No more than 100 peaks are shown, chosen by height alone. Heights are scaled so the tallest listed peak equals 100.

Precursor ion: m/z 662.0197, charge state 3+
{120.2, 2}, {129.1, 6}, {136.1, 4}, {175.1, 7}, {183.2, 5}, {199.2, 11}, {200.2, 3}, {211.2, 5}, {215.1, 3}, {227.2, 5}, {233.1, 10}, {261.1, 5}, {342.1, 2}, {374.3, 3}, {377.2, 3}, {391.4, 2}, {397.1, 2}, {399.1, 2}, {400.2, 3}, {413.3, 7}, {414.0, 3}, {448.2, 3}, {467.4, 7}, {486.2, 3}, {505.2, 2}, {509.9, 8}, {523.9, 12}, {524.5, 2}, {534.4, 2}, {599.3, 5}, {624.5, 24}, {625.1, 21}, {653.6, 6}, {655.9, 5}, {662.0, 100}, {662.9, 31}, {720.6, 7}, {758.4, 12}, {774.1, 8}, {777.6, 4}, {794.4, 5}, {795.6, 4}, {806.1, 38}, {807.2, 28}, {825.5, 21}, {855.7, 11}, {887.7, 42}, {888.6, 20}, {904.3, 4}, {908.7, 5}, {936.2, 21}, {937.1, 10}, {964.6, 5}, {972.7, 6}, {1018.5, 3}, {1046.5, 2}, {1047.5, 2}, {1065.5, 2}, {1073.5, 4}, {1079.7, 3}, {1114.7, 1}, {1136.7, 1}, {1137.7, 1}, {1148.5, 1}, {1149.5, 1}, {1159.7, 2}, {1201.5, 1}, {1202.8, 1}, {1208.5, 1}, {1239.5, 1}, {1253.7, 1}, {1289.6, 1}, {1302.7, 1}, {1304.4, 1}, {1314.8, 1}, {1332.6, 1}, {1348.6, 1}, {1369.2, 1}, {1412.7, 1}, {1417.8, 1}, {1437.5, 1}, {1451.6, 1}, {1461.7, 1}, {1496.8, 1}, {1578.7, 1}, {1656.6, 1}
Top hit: IPYGGSRPM[Oxidation]AIPGNATIPR [0.99]
Modifications: oxidation on M9
Formula: C87H142N26O25S
Monoisotopic mass: 1983.0360 Da
Precursor error: +0.6 ppm
Bond coverage: 11 of 18
Precursor neutral mass: 1983.037 Da
Order not shown by the fragments: S6-R7, P8-M9, P12-A15, T16-P18
Fragment matches: 136.1 = Y immonium; 175.1 = y1+; 183.2 = a2+; 211.2 = b2+; 374.3 = b3+; 486.2 = y4+; 505.2 = y10++; 523.9 = b10++; 624.5 = y18+++; 777.6 = y15++; 806.1 = y16++; 825.5 = y8+; 887.7 = y17++; 936.2 = y18++; 1046.5 = b10+; 1047.5 = b10+ isotope; 1159.7 = b11+; 1253.7 = y12+; 1496.8 = y14+

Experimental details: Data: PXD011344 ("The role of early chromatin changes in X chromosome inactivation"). The analysed material came from Mus musculus. Recorded for this sample: strain: TX1072 female embryonic stem cell line or derived clone; material: embryonic stem cell nuclear extract; extract: anti-FLAG immunoprecipitation, on-bead digest. The peptides result from digestion with trypsin. MS instrument: Orbitrap Fusion | fragmentation: HCD. Fragment tolerance: 0.5 m/z.